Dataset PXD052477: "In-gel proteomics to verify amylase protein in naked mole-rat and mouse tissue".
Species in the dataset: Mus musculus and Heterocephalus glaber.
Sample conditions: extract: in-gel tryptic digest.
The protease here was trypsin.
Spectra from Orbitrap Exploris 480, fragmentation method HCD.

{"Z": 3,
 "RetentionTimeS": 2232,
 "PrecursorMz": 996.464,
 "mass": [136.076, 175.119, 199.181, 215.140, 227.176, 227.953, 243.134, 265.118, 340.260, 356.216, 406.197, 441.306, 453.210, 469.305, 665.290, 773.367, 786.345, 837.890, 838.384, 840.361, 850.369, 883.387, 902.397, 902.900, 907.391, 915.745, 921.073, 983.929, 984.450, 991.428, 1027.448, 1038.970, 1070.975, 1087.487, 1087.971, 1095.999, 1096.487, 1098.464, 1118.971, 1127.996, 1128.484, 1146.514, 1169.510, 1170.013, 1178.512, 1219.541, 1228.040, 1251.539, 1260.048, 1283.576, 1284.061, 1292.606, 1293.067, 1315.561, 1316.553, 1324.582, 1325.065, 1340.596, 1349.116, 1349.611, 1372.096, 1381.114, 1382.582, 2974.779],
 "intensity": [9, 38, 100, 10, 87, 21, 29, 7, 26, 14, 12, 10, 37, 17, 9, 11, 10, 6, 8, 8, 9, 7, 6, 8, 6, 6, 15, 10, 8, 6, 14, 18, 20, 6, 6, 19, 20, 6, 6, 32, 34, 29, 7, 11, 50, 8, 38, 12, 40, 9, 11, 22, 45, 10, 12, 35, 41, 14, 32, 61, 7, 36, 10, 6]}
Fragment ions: {"y1": 175.119, "y3": 453.210, "y5": 665.290, "y8": 850.369, "y10": 1098.464, "y13 2+": 773.367, "y14 2+": 837.890, "y15 2+": 902.397, "y16 2+": 983.929, "y17 2+": 1027.448, "y18 2+": 1070.975, "y19 2+": 1127.996, "y20 2+": 1178.512, "y21 2+": 1260.048, "y22 2+": 1324.582, "y22 3+": 883.387, "y23 2+": 1381.114, "y23 3+": 921.073, "b2": 227.176, "b3": 340.260, "b4": 469.305, "b23 2+": 1349.611, "y18-CH4SO 2+": 1038.970, "y19-H2O 2+": 1118.971, "y20-CH4SO 2+": 1146.514, "y20-H2O 2+": 1169.510, "y20-NH3 2+": 1170.013, "y21-CH4SO 2+": 1228.040, "y21-NH3 2+": 1251.539, "y22-H2O 2+": 1315.561, "y23-CH4SO 2+": 1349.116, "y23-H2O 2+": 1372.096, "b23-H2O 2+": 1340.596, "a2": 199.181, "a4": 441.306, "internal LE-CO": 215.140, "internal LE": 243.134, "internal YT": 265.118, "internal LEY": 406.197, "immonium Y": 136.076, "y15 2+ M+1": 902.900}
Putative peptide: LILEYTNSSYEEKRYTM(+15.99)GGAPDYDR
Match probability: 99%
PTMs: oxidation on M17
Intensity explained: 74%
From protein: Glutathione S-transferase (LOC101705794, G5BQX2)
Taxon: Heterocephalus glaber
Neutral mass: 2986.370 Da
Residues the ladder does not order: K13-Y15, T16-M17, G18-A20, P21-D22